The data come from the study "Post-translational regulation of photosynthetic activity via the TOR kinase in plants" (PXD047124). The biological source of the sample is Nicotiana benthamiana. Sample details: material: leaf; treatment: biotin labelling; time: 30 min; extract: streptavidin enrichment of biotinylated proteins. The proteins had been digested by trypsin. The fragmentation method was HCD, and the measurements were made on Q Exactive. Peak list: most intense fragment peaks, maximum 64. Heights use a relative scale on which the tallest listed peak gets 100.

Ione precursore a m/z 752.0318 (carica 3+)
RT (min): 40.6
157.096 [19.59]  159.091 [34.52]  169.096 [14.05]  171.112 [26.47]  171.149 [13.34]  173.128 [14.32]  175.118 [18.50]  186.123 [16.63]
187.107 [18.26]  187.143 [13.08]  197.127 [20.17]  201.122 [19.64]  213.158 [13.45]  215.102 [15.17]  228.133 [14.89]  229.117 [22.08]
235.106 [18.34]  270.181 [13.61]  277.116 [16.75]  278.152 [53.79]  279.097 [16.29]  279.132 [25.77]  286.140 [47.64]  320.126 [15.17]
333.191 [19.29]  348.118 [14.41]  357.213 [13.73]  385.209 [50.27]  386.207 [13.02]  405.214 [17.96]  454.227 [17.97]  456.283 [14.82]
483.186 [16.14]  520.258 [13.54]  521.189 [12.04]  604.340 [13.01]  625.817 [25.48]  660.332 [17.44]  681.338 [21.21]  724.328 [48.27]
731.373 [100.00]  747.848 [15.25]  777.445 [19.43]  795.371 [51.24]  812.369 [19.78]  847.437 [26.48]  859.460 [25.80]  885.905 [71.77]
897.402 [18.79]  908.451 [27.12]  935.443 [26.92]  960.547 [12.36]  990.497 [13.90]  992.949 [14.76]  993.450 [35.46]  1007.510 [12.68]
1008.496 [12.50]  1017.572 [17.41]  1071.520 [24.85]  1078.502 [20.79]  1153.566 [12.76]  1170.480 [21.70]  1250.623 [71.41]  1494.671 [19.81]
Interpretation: VGLDVFEDEPYMKPGLADMK (99%)
Mods: none
Elemental formula: C101H156N22O32S2
Monoisotopic mass: 2253.0697 Da
Precursor error: +1.7 ppm
Matched intensity: 45%
Backbone bonds with an ion: 12 of 19
Residues the ladder does not order: V1-G2, D8-E9, P14-D18, M19-K20
Fragment annotation:
| m/z | ion |
|---|---|
| 157.10 | b2 |
| 270.18 | b3 |
| 278.15 | y2 |
| 286.14 | internal GLD |
| 357.21 | a4 |
| 385.21 | b4 |
| 454.23 | internal PGLAD |
| 520.26 | internal PYMK |
| 521.19 | internal FEDE |
| 625.82 | y11 2+ |
| 681.34 | y12-H2O 2+ |
| 731.37 | y7 |
| 747.85 | y13 2+ |
| 812.37 | y14 2+ |
| 859.46 | y8 |
| 885.91 | y15 2+ |
| 935.44 | y16 2+ |
| 990.50 | y9 |
| 992.95 | y17 2+ |
| 1153.57 | y10 |
| 1250.62 | y11 |
| 1494.67 | y13 |